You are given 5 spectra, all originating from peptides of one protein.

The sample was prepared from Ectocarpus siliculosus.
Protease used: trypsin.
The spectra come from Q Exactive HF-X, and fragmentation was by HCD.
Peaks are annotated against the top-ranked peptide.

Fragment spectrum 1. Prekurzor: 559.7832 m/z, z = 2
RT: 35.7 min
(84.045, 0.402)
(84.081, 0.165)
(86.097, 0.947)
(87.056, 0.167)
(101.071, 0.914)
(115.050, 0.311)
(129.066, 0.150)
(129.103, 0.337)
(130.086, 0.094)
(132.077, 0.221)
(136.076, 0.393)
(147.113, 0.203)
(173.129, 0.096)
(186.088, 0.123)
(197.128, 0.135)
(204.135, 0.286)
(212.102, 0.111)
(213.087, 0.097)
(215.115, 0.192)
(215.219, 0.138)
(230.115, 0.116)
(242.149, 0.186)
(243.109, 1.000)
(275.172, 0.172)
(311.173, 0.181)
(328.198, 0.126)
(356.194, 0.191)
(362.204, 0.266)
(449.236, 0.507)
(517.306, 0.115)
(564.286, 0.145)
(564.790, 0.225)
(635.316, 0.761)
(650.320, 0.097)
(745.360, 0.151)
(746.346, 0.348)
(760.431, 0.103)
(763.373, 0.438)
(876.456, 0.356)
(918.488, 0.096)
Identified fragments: 147.113 = y1 +K | 204.135 = y2 +G | 275.172 = y3 +A | 362.204 = y4 +S | 449.236 = y5 +S | 635.316 = y6 +W | 763.373 = y7 +Q | 876.456 = y8 +L | 115.050 = b2 +GG | 243.109 = b3 +Q | 356.194 = b4 +L | 129.103 = y1-H2O | 130.086 = y1-NH3 | 745.360 = y7-H2O | 746.346 = y7-NH3 | 87.056 = a2 | 215.115 = a3 | 328.198 = a4 | 129.066 = internal AG | 186.088 = internal GQ | 242.149 = internal QL | 84.045 = Imm-Q-NH3 | 84.081 = Imm-K-NH3 | 86.097 = Imm-L/I | 101.071 = Imm-Q
First choice: GGQLQWSSAGK, probability 0.99

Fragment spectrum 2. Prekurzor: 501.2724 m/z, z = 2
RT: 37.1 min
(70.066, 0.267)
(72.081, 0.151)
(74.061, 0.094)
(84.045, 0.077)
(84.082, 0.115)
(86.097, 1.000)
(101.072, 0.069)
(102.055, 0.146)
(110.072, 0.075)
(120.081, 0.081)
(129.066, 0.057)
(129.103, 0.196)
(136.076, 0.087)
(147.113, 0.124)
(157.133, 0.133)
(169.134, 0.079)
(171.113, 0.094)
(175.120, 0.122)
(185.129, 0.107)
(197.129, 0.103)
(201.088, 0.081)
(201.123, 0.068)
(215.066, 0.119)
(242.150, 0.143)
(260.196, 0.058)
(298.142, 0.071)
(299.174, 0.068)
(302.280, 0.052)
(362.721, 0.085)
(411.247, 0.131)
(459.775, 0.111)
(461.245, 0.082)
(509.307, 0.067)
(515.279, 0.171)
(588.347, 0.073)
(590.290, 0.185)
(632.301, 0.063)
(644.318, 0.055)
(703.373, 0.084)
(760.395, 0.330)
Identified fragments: 175.120 = y1 +R | 461.245 = y4 +NAT | 590.290 = y5 +E | 703.373 = y6 +L | 760.395 = y7 +G | 129.066 = b2 +GA | 242.150 = b3 +L | 299.174 = b4 +G | 101.072 = a2 | 157.133 = internal AL-CO | 171.113 = internal LG | 185.129 = internal AL | 74.061 = Imm-T | 84.045 = Imm-E-H2O | 86.097 = Imm-L/I | 102.055 = Imm-E
First choice: GALGLENATR, probability 0.99

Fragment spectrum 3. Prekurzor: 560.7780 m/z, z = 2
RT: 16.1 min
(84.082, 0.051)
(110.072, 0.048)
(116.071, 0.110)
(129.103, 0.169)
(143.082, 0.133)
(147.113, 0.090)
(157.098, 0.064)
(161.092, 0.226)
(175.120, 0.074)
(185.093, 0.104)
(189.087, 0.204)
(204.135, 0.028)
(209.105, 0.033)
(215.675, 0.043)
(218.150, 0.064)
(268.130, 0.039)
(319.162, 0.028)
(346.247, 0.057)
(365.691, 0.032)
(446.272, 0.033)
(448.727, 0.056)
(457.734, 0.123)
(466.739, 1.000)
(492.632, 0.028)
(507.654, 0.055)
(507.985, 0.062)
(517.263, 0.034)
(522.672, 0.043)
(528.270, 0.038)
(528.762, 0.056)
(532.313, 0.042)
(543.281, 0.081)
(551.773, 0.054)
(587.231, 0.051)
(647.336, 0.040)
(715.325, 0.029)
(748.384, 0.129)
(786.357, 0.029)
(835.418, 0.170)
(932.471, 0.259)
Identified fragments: 147.113 = y1 +K | 218.150 = y2 +A | 346.247 = y3 +K | 532.313 = y5 +AD | 647.336 = y6 +D | 748.384 = y7 +T | 835.418 = y8 +S | 932.471 = y9 +P | 466.739 = y9²⁺ | 517.263 = y10²⁺ +T | 189.087 = b2 +ST | 129.103 = y1-H2O | 365.691 = y7-H2O²⁺ | 457.734 = y9-H2O²⁺ | 268.130 = b3-H2O | 161.092 = a2 | 551.773 = precursor-H2O²⁺ | 157.098 = internal PS-CO | 185.093 = internal PS | 587.231 = internal PSTDAD | 84.082 = Imm-K-NH3
First choice: STPSTDADKAK, probability 0.99

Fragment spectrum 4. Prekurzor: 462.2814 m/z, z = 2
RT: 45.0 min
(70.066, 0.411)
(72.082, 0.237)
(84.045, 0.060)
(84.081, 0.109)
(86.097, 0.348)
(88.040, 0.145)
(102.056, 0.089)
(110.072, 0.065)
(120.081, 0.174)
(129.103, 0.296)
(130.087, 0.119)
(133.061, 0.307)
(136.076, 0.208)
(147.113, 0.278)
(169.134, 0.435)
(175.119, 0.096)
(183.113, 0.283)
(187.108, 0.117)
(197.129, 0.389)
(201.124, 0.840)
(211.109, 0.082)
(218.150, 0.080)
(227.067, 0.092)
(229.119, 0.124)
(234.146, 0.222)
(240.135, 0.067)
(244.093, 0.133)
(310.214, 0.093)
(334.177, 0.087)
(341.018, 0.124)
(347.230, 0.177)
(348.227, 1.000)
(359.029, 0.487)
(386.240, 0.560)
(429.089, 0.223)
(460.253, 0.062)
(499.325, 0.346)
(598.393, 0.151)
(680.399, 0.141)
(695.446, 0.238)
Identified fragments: 147.113 = y1 +K | 218.150 = y2 +A | 386.240 = y4 +PA | 499.325 = y5 +L | 598.393 = y6 +V | 695.446 = y7 +P | 348.227 = y7²⁺ | 229.119 = b2 +EV | 129.103 = y1-H2O | 130.087 = y1-NH3 | 211.109 = b2-H2O | 102.056 = a1 | 201.124 = a2 | 169.134 = internal VP-CO | 197.129 = internal VP | 240.135 = internal PAA | 310.214 = internal PVL | 70.066 = Imm-P | 72.082 = Imm-V | 84.045 = Imm-E-H2O | 84.081 = Imm-K-NH3 | 86.097 = Imm-L/I
First choice: EVPVLPAAK, probability 0.99

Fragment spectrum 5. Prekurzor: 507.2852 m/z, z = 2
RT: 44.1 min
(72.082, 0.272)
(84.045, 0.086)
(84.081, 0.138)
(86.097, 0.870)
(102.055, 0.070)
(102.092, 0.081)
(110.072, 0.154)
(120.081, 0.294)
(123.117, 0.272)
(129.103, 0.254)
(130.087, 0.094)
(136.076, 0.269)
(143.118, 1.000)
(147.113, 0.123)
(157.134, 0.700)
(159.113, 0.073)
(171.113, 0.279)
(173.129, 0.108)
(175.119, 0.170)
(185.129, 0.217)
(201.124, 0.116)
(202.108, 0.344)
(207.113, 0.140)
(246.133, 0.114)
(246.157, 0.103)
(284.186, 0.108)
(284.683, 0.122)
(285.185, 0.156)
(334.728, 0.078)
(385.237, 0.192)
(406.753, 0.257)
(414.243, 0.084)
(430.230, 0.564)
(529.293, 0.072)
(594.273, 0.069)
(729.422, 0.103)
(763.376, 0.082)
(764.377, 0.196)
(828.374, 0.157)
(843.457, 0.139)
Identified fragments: 147.113 = y1 +K | 430.230 = y4 +PAD | 729.422 = y7 +SLV | 843.457 = y9 +GG | 171.113 = b2 +GI | 129.103 = y1-H2O | 130.087 = y1-NH3 | 143.118 = a2 | 173.129 = internal SL-CO | 201.124 = internal SL | 72.082 = Imm-V | 84.081 = Imm-K-NH3 | 86.097 = Imm-L/I
First choice: GIGGSLVPADK, probability 0.99

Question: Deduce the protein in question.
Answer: Uncharacterized protein (Esi_0017_0120, D7FML9).

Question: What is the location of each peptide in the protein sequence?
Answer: GIGGSLVPADK (88-98), GALGLENATR (137-146), STPSTDADKAK (199-209), EVPVLPAAK (317-325), GGQLQWSSAGK (404-414).

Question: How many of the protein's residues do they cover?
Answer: 52 out of 414 residues (13%).